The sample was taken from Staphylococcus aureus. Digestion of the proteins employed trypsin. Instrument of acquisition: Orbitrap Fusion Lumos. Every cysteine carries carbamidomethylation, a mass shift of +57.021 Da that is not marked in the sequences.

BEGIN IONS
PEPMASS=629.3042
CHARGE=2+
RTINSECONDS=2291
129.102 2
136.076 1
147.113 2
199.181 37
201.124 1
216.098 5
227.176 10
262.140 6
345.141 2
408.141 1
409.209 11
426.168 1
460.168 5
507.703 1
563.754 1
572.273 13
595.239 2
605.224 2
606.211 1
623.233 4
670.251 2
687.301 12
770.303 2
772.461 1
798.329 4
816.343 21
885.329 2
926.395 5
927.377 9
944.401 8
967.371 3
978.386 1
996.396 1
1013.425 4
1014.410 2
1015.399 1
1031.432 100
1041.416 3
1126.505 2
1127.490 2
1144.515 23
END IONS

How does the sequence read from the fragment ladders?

The neutral mass of the precursor (m/z 629.3042, 2+) is 1256.594 Da.

y ladder, read from the C-terminal end, beginning with water plus a proton (19.018):
y1 147.113: +128.095 = K
y2 262.140: +115.027 = D
y3 409.209: +147.069 = F
y4 572.273: +163.064 = Y
y5 687.301: +115.028 = D
y6 816.343: +129.042 = E
y7 944.401: +128.058 = Q
y8 1031.432: +87.031 = S
y9 1144.515: +113.083 = L/I
Difference between MH+ and the last y ion: 113.09 = L/I

Peptide: ILSQEDYFDK | calculated mass: 1256.592 Da. These steps cannot tell L from I.

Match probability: 99%
Peaks accounted for: 129.102 -> y1-H2O, 136.076 -> immonium Y, 147.113 -> y1, 199.181 -> a2, 201.124 -> int. LS, 216.098 -> int. SQ, 227.176 -> b2, 262.140 -> y2, 345.141 -> int. SQE, 408.141 -> int. EDY, 409.209 -> y3, 426.168 -> int. DYF, 460.168 -> int. SQED, 507.703 -> y8-NH3++, 563.754 -> y9-H2O++, 572.273 -> y4, 687.301 -> y5, 798.329 -> y6-H2O, 816.343 -> y6, 926.395 -> y7-H2O, 927.377 -> y7-NH3, 944.401 -> y7, 1013.425 -> y8-H2O, 1014.410 -> y8-NH3, 1031.432 -> y8, 1126.505 -> y9-H2O, 1127.490 -> y9-NH3, 1144.515 -> y9